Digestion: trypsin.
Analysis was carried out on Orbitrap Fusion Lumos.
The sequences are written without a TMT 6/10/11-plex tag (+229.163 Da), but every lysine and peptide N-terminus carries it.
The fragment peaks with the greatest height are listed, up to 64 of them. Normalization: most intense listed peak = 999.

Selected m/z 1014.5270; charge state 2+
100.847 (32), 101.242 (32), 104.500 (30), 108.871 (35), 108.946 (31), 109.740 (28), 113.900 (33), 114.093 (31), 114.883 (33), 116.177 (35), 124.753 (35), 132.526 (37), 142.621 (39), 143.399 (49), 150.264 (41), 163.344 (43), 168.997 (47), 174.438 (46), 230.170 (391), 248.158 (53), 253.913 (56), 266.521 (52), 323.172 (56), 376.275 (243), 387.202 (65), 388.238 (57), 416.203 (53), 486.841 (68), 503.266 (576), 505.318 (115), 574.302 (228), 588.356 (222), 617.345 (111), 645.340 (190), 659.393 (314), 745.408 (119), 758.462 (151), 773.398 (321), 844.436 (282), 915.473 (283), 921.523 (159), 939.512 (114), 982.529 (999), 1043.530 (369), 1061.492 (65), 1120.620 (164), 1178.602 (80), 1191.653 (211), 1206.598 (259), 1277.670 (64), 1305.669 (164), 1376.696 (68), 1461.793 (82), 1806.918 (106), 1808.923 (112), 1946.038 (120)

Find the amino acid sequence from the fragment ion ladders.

The neutral mass calculated from the precursor m/z 1014.5270 and charge 2+ is 2027.039 Da.

For the b series, read from the N-terminus and start from a proton (1.007):
b2 388.238: +387.231 = possibly A + S, or G + T, after taking off the terminal +229.16 (order not shown)
b3 503.266: +115.028 = D
b4 574.302: +71.036 = A
b5 645.340: +71.038 = A
b6 773.398: +128.058 = Q
b7 844.436: +71.038 = A
b8 915.473: +71.037 = A
b9 1043.530: +128.057 = Q
b10 1206.598: +163.068 = Y
b11 1305.669: +99.071 = V
b12 1376.696: +71.027 = A
From the end of the b ladder to the whole peptide (MH+, less water): 633.34 = a gap that this step does not resolve

Combined: {387.231}DAAQAAQYVA{633.34}. These steps give only the mass of each gap.

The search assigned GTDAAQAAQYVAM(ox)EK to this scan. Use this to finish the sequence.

387.231: (tmt)-GT, 387.232 by calculation
633.34: M(ox)EK(tmt), 633.336 by calculation
Total: 2027.040 Da calculated, 2027.039 Da from the precursor.

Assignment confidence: 0.99
Peak labels:
982.529: parent-CH4SO++
503.266: b3
230.170: cleaved tag
1043.530: b9
773.398: b6
659.393: y4-CH4SO
915.473: b8
844.436: b7
1206.598: b10
376.275: y1
574.302: b4
588.356: y3-CH4SO
1191.653: y9-CH4SO
645.340: b5
1120.620: y8-CH4SO
1305.669: b11
921.523: y6-CH4SO
758.462: y5-CH4SO
745.408: a6
505.318: y2
617.345: a5
1461.793: y12-CH4SO
1178.602: a10
1376.696: b12
1277.670: a11
388.238: b2